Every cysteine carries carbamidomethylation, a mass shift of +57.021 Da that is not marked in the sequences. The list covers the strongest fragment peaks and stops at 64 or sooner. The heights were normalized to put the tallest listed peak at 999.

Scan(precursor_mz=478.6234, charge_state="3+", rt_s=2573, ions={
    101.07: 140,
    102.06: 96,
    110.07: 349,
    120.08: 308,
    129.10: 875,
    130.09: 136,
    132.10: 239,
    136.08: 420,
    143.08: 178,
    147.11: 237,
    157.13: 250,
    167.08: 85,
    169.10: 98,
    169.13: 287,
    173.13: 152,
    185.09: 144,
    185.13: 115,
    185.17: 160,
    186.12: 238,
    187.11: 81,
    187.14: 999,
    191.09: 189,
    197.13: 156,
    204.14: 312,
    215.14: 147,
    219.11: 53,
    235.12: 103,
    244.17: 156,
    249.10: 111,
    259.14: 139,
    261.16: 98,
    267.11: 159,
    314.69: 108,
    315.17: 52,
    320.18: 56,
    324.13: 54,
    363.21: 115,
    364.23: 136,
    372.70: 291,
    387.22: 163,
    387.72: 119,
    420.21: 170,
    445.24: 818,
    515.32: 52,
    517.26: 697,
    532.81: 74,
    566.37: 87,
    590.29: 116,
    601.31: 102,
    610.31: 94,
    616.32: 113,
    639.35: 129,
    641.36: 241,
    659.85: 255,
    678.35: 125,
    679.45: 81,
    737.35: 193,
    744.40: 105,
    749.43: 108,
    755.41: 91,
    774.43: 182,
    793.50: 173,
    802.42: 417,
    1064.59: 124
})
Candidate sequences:
* IAGKPVLNPVPSNK [99%]
Calculated monoisotopic mass: 1432.8402 Da | Matched intensity: 26% | Bond coverage: 8 of 13 | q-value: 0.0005 | From protein: Sodium/potassium-transporting ATPase subunit beta (NEMVEDRAFT_v1g237547, A7SVE8) | Location: 86-99 | Measured neutral mass: 1432.848 Da | Termini: one end was not made by the enzyme | Order not fixed by the main ion series: I1-A2, G3-K4, P5-V6, P9-V10, P11-S12
Fragment ions:
- 129.10: y1-18
- 130.09: y1-17
- 147.11: y1
- 157.13: a2
- 185.13: b2
- 261.16: y2
- 445.24: y4
- 532.81: y10^2+
- 566.37: b6
- 641.36: y6
- 679.45: b7
- 755.41: y7
- 793.50: b8
- 1064.59: y10

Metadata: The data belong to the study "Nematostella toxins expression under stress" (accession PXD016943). The sample material stems from Nematostella vectensis. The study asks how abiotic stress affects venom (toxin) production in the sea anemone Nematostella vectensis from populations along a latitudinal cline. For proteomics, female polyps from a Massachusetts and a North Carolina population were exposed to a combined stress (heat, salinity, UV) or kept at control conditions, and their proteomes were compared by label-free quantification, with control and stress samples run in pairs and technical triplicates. Sample conditions: material: whole polyps (3 females pooled); strain: North Carolina population; treatment: control (20 °C, normal conditions). Protease for the digest: trypsin. Acquisition: HCD on Q Exactive.